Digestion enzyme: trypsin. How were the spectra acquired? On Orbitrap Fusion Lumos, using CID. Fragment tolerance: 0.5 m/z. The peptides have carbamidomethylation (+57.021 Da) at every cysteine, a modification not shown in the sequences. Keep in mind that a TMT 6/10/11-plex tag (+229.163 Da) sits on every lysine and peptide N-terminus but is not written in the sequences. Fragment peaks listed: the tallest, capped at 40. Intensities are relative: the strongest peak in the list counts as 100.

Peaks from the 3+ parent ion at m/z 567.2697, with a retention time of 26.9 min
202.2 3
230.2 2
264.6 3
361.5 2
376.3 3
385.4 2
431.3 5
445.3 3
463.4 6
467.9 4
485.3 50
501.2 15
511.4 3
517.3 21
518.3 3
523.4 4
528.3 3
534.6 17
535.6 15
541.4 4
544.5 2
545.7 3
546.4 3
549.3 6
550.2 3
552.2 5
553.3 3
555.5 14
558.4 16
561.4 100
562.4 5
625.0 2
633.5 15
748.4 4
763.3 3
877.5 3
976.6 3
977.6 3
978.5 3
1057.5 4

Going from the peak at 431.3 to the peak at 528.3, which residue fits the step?
Taking the difference yields 97.0, in agreement with proline (P), residue mass 97.1.

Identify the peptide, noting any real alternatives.
GSGPPPTEEEEGER - almost certain, 99%

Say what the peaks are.
prec-H2O+++ (561.4); b3 (431.3); y6 (748.4); b8-H2O++ (467.9); y9-H2O (1057.5); b9++ (541.4); b4 (528.3); y7 (877.5)

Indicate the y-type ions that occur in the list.
y6 and y7.